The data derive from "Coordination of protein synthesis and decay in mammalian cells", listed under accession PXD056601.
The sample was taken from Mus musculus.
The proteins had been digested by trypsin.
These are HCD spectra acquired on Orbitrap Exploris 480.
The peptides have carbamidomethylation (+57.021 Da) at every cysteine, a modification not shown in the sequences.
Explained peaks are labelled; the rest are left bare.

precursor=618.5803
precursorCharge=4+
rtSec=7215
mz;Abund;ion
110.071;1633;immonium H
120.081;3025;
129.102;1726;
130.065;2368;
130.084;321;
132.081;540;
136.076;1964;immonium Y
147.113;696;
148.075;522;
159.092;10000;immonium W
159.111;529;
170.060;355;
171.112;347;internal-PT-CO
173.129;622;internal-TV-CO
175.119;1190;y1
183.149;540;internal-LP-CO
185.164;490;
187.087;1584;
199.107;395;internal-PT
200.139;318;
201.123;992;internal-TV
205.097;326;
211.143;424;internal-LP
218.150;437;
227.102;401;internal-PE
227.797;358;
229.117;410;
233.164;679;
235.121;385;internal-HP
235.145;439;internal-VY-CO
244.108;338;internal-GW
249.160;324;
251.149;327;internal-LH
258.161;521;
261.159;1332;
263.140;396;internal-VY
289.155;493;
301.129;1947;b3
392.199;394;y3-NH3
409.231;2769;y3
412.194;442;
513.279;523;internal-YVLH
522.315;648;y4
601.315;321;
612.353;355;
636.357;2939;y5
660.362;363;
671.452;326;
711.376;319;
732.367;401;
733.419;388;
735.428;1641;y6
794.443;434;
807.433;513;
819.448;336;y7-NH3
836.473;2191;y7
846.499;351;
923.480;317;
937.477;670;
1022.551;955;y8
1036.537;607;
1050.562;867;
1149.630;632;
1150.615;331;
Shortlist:
1. GGWVYVLHPTPELWTVNLPHR: probable, 90%
Modifications: none
Elemental formula: C118H171N31O28
Precursor mass error: +0.4 ppm
Matched intensity: 58%
Backbone bonds with an ion: 8 of 20
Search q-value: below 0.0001
Source protein: tRNA (adenine(58)-N(1))-methyltransferase catalytic subunit TRMT61A (Trmt61a, Q80XC2)
Position in protein: 63-83
Taxon: Mus musculus
Measured neutral mass: 2470.292 Da
Stretches of unproven order: G1-W3, V4-L13, P19-H20